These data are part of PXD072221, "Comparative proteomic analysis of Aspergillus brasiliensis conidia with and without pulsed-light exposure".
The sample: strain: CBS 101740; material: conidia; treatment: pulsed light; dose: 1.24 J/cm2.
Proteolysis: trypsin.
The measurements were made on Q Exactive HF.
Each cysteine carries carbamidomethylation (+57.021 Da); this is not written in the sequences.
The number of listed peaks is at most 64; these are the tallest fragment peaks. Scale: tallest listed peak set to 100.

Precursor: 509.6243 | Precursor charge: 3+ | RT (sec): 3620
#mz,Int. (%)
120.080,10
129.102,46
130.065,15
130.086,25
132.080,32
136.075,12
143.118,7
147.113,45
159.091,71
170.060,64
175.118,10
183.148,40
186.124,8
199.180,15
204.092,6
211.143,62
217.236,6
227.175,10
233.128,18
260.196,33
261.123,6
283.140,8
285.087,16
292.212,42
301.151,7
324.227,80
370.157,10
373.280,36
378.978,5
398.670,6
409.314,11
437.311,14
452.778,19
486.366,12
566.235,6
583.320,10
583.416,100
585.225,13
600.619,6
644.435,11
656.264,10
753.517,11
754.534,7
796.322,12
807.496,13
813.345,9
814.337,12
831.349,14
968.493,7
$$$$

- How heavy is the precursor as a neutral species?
  The value is 1525.851 Da, the product of (m/z − 1.00728) and 3.

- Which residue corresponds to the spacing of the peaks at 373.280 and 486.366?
  The observed gap, 113.086, agrees with the residue mass of leucine or isoleucine (L/I), 113.084.

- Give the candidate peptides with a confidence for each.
  WDGKDATGIPILIK (near certain, 99%)

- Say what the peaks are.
    129.102 y1-H2O+
  130.086 y1-NH3+
  147.113 y1+
  159.091 Imm-W
  183.148 IP-CO internal
  186.124 GK internal
  199.180 IL-CO internal
  211.143 IP internal
  227.175 IL internal
  260.196 y2+
  292.212 y5++
  301.151 DGK internal
  324.227 IPI internal
  373.280 y3+
  437.311 IPIL internal
  486.366 y4+
  583.416 y5+
  585.225 b5-NH3+
  656.264 b6-NH3+
  753.517 y7+
  813.345 b8-H2O+
  814.337 b8-NH3+

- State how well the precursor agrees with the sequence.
  Theoretical m/z 509.6241; mass error +0.4 ppm.

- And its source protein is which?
  Aconitate hydratase, mitochondrial (ASPBRDRAFT_40905, A0A1L9UNG2), residues 555 to 568.

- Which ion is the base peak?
  That's y5+ at m/z 583.416, in other words the last 5 residues (PILIK), charge 1+.